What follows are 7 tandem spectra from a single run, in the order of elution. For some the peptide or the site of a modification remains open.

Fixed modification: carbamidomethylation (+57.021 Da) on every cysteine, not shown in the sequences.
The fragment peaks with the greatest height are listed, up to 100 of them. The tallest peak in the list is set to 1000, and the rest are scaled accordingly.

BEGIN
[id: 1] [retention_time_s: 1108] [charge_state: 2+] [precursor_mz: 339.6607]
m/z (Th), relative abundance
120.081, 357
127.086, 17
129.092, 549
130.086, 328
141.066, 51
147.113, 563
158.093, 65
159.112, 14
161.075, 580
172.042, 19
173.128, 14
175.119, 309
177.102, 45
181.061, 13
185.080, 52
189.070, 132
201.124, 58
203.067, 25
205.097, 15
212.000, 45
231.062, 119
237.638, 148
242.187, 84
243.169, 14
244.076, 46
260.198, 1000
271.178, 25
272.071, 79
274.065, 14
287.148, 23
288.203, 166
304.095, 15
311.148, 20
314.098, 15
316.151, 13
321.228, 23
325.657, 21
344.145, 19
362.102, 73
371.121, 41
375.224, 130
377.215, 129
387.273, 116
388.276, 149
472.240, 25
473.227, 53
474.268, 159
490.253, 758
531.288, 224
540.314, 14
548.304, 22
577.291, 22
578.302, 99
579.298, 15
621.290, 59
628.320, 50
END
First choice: no peptide assigned
Neutral mass: 677.307 Da

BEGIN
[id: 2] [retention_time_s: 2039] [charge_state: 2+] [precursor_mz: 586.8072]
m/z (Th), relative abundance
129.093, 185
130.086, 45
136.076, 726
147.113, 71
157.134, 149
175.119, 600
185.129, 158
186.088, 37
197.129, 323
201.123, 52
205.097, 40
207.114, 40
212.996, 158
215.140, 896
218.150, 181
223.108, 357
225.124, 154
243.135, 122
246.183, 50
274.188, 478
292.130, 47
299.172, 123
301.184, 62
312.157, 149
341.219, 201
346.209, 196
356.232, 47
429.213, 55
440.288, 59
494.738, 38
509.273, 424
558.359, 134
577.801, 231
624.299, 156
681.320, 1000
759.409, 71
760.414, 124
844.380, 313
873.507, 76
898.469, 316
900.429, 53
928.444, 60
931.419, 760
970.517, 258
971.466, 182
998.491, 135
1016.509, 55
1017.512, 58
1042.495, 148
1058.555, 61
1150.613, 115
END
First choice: no reliable match
Neutral mass: 1171.600 Da
Part of the spectrum fits: ELSYGDYGAAK (2+, m/z 587.28): y(1) 147.11, y(2) 218.15, b(2) 243.14, y(4) 346.21, y(5) 509.27, y(6) 624.30, y(7) 681.32, y(8) 844.38, y(9) 931.42

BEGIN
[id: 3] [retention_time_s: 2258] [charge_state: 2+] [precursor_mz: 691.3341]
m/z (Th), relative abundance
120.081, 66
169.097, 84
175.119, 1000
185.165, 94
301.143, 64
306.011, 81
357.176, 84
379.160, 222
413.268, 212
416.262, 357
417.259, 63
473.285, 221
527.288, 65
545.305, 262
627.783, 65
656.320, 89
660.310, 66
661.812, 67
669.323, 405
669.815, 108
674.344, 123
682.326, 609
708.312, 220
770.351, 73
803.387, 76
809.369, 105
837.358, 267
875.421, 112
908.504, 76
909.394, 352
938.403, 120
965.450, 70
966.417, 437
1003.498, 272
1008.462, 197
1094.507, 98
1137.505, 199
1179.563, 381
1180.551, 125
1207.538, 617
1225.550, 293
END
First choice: unassigned
Neutral mass: 1380.654 Da

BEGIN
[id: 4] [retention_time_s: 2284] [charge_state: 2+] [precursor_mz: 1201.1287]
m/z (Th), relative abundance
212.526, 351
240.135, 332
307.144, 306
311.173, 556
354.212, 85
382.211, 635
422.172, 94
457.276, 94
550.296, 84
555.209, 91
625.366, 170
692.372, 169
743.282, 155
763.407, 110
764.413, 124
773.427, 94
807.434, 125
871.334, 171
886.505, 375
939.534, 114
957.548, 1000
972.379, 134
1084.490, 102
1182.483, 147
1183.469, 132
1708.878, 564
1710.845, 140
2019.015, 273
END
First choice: no peptide assigned
Neutral mass: 2400.243 Da

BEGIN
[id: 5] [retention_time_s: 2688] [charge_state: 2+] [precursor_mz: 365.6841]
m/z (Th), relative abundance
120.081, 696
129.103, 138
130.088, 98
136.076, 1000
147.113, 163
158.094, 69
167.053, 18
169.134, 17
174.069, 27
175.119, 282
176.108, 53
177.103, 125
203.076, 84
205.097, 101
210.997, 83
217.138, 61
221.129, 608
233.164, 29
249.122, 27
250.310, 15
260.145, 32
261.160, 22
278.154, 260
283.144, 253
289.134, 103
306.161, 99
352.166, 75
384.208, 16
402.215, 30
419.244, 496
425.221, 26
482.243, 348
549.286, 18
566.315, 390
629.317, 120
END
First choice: not identified
Neutral mass: 729.354 Da

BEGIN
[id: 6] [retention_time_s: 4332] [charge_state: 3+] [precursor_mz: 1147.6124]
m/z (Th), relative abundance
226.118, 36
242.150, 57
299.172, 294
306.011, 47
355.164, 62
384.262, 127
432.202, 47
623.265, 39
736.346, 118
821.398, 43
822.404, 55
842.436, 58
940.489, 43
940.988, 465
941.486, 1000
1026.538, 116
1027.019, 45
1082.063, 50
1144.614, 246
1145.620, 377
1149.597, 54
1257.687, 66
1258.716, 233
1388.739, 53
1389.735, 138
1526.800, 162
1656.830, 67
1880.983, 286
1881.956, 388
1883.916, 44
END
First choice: unassigned
Neutral mass: 3439.815 Da
Part of the spectrum fits: IQGIPQEHMLPLLFIECPR (2+, m/z 1146.11): b(2) 242.15, b(3) 299.17, y(3) 432.20, y(6) 821.40, y(9) 1144.61, y(11) 1388.74

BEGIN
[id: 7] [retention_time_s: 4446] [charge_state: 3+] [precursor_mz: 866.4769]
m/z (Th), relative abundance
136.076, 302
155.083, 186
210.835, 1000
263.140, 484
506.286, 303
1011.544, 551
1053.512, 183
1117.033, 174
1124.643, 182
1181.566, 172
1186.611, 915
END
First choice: ARPLEPALYIVSTPIGNLGDMTLR
Est. probability: 60%
Neutral mass: 2596.409 Da
Annotation:
1186.61,y(11)
1011.54,b(9)
506.29,b(9)^2
1124.64,b(10)
136.08,imm. Y

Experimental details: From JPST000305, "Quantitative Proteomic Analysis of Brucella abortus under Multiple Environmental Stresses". The sample material stems from Brucella abortus. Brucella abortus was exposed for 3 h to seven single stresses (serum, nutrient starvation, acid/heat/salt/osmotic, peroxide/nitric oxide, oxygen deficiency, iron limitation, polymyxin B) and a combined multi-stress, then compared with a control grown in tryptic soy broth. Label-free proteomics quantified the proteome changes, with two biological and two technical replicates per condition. Sample details: strain: 104-M; material: cells. The peptides come from proteins digested with trypsin. MS/MS acquired on Q Exactive.